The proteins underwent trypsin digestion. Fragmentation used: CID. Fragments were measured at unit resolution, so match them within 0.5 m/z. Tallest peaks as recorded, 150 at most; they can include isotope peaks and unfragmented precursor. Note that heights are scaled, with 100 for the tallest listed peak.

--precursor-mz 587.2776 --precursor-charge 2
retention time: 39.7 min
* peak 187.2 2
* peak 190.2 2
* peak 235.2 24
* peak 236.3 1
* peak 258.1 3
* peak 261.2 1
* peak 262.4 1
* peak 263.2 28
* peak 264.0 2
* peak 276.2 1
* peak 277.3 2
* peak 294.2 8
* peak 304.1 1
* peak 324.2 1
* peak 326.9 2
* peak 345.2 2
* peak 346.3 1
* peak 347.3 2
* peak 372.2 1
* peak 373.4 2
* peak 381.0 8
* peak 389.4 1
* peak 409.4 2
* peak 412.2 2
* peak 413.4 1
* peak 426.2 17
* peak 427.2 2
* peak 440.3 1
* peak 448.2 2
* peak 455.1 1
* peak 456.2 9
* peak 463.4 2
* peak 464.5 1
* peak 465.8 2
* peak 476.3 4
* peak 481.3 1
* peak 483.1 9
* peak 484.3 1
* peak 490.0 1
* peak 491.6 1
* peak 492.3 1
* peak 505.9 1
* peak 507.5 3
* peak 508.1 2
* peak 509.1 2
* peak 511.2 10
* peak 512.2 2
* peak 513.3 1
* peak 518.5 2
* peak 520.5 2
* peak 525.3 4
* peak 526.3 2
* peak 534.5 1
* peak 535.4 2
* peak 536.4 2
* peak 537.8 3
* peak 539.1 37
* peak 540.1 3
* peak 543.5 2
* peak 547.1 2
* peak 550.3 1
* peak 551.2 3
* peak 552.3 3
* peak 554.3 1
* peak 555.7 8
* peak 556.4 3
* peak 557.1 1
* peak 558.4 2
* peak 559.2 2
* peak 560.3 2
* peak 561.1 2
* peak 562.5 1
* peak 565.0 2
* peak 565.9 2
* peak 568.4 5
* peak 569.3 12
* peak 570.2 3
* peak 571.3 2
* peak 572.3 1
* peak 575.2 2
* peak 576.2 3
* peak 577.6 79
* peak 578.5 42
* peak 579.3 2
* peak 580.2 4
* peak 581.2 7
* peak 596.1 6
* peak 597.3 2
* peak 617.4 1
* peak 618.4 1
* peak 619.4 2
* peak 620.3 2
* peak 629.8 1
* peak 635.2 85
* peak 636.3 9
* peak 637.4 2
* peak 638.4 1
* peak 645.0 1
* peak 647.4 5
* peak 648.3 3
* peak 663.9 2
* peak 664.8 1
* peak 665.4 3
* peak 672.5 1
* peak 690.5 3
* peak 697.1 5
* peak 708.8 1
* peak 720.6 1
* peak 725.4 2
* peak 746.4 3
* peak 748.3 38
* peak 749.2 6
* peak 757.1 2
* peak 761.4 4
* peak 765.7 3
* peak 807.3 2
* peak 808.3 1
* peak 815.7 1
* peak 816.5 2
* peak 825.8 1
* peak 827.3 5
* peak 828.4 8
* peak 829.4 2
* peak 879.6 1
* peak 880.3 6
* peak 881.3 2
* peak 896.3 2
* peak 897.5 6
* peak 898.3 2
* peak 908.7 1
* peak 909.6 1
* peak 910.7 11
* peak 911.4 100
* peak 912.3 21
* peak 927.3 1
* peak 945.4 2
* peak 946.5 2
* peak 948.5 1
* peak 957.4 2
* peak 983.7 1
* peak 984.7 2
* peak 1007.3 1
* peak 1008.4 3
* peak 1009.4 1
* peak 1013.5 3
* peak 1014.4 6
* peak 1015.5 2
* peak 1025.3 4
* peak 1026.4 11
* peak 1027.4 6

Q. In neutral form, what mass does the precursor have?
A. 1172.541 Da; that is (m/z − 1.00728) times 2.

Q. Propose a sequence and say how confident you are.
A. YVYLPEDM[+15.9949]K (0.99)

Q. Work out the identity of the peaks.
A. 235.2 a2+, 263.2 b2+, 294.2 y2+, 426.2 b3+, 427.2 b3+ iso1, 456.2 y7++, 511.2 a4+, 539.1 b4+, 540.1 b4+ iso1, 635.2 y5+, 748.3 y6+, 749.2 y6+ iso1, 880.3 b7+, 881.3 b7+ iso1, 911.4 y7+, 912.3 y7+ iso1